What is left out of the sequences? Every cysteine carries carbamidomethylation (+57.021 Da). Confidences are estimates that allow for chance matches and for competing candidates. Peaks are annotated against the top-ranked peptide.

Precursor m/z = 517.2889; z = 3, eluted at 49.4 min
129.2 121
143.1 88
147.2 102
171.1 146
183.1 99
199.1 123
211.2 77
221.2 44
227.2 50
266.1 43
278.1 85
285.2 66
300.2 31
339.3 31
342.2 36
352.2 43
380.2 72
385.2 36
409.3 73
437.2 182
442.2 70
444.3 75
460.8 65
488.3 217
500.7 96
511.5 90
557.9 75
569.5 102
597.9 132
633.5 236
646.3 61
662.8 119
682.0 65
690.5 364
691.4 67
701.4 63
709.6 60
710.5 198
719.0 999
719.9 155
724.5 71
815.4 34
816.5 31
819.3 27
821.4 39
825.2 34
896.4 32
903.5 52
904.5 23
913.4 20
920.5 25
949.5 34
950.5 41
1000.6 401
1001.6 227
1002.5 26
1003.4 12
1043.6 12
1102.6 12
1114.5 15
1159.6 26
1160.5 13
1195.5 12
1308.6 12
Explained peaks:
ion	m/z
y1-H2O	129.2
a2 or b3 2+	143.1
y1	147.2
b2	171.1
y2	278.1
b3	285.2
a5	385.2
y13 3+	460.8
y4	488.3
y9 2+	500.7
precursor-H2O 3+	511.5
y10 2+	569.5
y11 2+	597.9
y12 2+	633.5
y13 2+	690.5
y14 2+	719.0
b9	821.4
y8	903.5
y8 M+1	904.5
y9	1000.6
y9 M+1	1001.6
b12	1159.6
b12 M+1	1160.5
Top candidate: LGNAGHPSSLKPIMK
Confidence: very strong
Alternatives: none found
Mods: none
Molecular formula: C68H116N20O19S
Mass error: +0.2 ppm
Intensity explained: 61%
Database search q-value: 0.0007
Protein match: Vitellogenin 2 (vtg2, Q1MTC4)
Species: Danio rerio
Neutral mass: 1548.845 Da
Stretches of unproven order: L10-K11

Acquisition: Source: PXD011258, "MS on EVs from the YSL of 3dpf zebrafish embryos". The biological source of the sample is Danio rerio. Recorded for this sample: material: extracellular vesicles. Digestion protease: trypsin. How were the spectra acquired? On LTQ Orbitrap, using HCD. Low-resolution MS/MS; allow 0.5 m/z on fragment masses.